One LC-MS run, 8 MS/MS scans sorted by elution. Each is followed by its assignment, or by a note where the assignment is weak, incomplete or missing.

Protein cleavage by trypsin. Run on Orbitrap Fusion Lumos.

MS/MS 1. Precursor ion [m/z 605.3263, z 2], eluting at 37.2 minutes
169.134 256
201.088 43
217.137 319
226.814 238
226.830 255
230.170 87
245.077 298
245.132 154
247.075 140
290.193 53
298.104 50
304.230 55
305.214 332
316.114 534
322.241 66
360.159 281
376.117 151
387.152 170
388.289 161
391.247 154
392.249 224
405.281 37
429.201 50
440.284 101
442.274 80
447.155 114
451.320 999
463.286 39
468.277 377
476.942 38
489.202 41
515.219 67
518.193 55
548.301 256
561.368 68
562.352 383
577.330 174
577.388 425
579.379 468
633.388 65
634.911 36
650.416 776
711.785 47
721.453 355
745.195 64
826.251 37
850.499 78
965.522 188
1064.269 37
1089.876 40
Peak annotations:
451.320  y1
579.379  y2
650.416  y3
721.453  y4
850.499  y5
965.522  y6
245.132  b2
360.159  b3
489.202  b4
561.368  y2-H2O
562.352  y2-NH3
633.388  y3-NH3
217.137  a2
201.088  int. EA
245.077  int. DE
247.075  int. MD
298.104  int. DEA-H2O
316.114  int. DEA
376.117  int. MDE
387.152  int. DEAA
447.155  int. MDEA
305.214  cleaved tag
Putative peptide: LMDEAAQK(tmtpro)
Est. probability: 0.99

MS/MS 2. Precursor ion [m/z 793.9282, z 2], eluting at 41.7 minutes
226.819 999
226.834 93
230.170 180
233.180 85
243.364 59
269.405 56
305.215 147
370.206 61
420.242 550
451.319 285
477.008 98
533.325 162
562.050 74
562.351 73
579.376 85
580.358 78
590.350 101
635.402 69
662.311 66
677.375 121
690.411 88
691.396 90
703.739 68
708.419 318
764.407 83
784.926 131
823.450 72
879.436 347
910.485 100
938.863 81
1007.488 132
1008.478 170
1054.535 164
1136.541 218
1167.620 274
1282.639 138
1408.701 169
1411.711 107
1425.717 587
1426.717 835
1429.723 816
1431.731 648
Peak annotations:
451.319  y1
579.376  y2
708.419  y3
823.450  y4
910.485  y5
1054.535  y7
1167.620  y8
420.242  b1
533.325  b2
590.350  b3
677.375  b4
764.407  b5
879.436  b6
1008.478  b7
1136.541  b8
690.411  y3-H2O
691.396  y3-NH3
562.351  a3
784.926  p-H2O 2+
305.215  cleaved tag
Putative peptide: (tmtpro)-DLGSSDQ(deam)QK(tmtpro)
Est. probability: 0.80
Other candidates: (tmtpro)-DLGSSDQQ(deam)K(tmtpro) (0.20)
The peaks do not settle the modification site.

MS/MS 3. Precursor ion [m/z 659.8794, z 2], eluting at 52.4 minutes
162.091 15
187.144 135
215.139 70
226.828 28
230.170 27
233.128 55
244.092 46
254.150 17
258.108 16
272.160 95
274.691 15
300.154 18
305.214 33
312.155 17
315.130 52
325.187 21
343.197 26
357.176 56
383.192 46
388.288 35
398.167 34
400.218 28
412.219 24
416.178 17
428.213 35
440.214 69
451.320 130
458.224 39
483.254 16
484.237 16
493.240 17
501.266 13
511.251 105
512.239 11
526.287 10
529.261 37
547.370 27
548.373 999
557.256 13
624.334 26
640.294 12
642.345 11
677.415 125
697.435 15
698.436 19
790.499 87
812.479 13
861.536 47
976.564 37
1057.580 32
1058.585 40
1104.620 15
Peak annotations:
451.320  y1
548.373  y2
677.415  y3
790.499  y4
861.536  y5
976.564  y6
1104.620  y8
215.139  b2
272.160  b3
343.197  b4
458.224  b5
529.261  b6
642.345  b7
254.150  b3-H2O
325.187  b4-H2O
440.214  b5-H2O
511.251  b6-H2O
624.334  b7-H2O
187.144  a2
501.266  a6
244.092  int. GAD
258.108  int. ADA
300.154  int. DAL
315.130  int. GADA
357.176  int. LGAD
305.214  cleaved tag
Putative peptide: TLGADALEPK(tmtpro)
Est. probability: 0.99

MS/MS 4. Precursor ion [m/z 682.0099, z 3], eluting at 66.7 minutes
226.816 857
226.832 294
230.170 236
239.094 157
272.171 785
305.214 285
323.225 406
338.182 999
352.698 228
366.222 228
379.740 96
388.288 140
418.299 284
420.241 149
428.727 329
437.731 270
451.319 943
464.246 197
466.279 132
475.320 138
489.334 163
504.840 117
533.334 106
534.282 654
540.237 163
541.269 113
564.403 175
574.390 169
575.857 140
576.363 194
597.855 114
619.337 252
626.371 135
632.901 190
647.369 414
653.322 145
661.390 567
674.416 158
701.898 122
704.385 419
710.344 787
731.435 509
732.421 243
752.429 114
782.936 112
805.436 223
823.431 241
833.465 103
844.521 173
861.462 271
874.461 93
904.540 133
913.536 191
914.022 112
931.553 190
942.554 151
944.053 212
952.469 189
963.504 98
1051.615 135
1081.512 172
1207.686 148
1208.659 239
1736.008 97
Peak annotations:
338.182  y2
540.237  y4
653.322  y5
710.344  y6
823.431  y7
952.469  y8
1081.512  y9
420.241  b1
534.282  b2
647.369  b3
704.385  b4
805.436  b5
963.504  b7
874.461  b6-H2O
305.214  cleaved tag
Putative peptide: (tmtpro)-DNIGTSAEELGLSDYR
Est. probability: 0.99

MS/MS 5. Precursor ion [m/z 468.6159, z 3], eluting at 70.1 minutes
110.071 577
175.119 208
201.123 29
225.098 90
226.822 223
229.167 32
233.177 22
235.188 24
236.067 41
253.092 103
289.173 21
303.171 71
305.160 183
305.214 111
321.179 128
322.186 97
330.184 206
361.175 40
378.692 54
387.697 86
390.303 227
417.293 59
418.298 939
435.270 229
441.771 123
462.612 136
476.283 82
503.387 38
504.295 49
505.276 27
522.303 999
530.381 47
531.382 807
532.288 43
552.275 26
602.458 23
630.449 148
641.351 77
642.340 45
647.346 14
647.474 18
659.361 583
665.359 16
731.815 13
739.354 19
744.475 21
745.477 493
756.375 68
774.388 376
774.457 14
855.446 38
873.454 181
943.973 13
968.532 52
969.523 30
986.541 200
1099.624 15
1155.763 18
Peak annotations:
175.119  y1
322.186  y2
435.270  y3
522.303  y4
659.361  y5
330.184  y5 2+
774.388  y6
387.697  y6 2+
873.454  y7
986.541  y8
418.298  b1
531.382  b2
630.449  b3
745.477  b4
441.771  b5 2+
305.160  y2-NH3
504.295  y4-H2O
505.276  y4-NH3
641.351  y5-H2O
642.340  y5-NH3
321.179  y5-H2O 2+
756.375  y6-H2O
378.692  y6-H2O 2+
855.446  y7-H2O
968.532  y8-H2O
476.283  b6-H2O 2+
390.303  a1
503.387  a2
602.458  a3
462.612  p-H2O 3+
201.123  int. SI
225.098  int. HS
253.092  int. DH
110.071  immonium H
305.214  cleaved tag
Putative peptide: (tmtpro)-ILVDHSIFR
Est. probability: 0.99

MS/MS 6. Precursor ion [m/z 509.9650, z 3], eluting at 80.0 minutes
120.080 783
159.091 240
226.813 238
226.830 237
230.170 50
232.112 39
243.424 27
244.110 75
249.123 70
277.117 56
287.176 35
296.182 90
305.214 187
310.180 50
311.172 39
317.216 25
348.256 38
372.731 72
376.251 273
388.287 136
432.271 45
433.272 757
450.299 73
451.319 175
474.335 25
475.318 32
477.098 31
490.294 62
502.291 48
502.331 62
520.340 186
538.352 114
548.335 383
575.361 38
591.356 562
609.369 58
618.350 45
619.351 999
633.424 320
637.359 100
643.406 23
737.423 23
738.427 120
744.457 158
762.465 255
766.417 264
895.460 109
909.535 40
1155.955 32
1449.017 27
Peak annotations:
451.319  y1
520.340  y2
633.424  y3
317.216  y3 2+
762.465  y4
909.535  y5
376.251  b1
433.272  b2
619.351  b3
766.417  b4
895.460  b5
502.331  y2-H2O
744.457  y4-H2O
372.731  y4-H2O 2+
348.256  a1
591.356  a3
738.427  a4
249.123  int. FE-CO
277.117  int. FE
120.080  immonium F
159.091  immonium W
305.214  cleaved tag
Putative peptide: (tmtpro)-AGWFELS(-h2o)K(tmtpro)
Est. probability: 0.90

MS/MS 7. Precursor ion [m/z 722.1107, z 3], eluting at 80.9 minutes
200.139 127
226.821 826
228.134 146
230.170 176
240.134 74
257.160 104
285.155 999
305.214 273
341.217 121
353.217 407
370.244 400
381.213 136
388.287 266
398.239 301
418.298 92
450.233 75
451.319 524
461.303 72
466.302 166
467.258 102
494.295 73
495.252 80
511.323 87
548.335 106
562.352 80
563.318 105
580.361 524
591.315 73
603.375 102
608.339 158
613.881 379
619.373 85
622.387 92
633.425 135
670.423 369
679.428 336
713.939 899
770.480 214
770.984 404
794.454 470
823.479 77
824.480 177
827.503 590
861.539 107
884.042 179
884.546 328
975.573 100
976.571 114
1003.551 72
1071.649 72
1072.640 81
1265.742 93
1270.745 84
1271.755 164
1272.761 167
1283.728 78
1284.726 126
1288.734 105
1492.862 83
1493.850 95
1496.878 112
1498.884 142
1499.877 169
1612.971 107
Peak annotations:
451.319  y1
580.361  y2
679.428  y3
794.454  y4
613.881  y5 2+
670.423  y6 2+
713.939  y7 2+
770.480  y8 2+
827.503  y9 2+
884.042  y10 2+
285.155  b3
398.239  b4
511.323  b5
562.352  y2-H2O
381.213  b4-NH3
494.295  b5-NH3
608.339  b6-NH3
257.160  a3
370.244  a4
200.139  int. NL-CO
228.134  int. NL
341.217  int. NLL
548.335  int. K(tmtpro)D
633.425  int. SLK(tmtpro)
305.214  cleaved tag
884.546  y10 2+ iso1
Putative peptide: IGNLLNLSLK(tmtpro)DVEK(tmtpro)
Est. probability: 0.99

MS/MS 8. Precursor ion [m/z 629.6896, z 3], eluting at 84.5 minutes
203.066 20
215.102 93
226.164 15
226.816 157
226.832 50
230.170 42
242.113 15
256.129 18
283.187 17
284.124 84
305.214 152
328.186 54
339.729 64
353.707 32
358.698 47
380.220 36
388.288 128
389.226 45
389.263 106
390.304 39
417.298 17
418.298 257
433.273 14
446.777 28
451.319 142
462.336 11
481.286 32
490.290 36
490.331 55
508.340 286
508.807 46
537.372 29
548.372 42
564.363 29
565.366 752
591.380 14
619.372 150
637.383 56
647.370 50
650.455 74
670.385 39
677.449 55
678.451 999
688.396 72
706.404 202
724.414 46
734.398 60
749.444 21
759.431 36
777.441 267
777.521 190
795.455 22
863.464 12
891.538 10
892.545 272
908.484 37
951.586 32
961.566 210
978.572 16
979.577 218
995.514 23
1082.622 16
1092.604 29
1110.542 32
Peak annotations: no assignments
Putative peptide: not identified